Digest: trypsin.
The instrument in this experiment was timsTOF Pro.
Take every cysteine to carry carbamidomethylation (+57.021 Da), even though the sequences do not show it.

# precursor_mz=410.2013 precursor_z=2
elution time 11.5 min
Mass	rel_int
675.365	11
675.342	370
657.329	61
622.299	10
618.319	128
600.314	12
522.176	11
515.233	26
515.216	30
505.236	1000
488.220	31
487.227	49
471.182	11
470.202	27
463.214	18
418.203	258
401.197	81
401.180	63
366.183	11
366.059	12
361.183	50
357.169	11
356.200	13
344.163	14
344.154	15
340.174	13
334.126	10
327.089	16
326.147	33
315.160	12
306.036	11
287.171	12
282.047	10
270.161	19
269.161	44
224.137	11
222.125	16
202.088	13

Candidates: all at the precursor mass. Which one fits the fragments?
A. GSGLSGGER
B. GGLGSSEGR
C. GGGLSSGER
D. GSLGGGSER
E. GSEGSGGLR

Choice A (GSGLSGGER). b and y ions matched in the spectrum: 5 for A, 1 for B, 1 for C, 2 for D and 1 for E.

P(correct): 99%
Peak assignments: 344.154 y3-NH3, 361.183 y3, 401.180 y4-NH3, 401.197 precursor-H2O^2, 418.203 y4, 487.227 y5-H2O, 505.236 y5, 600.314 y6-H2O, 618.319 y6, 657.329 y7-H2O, 675.342 y7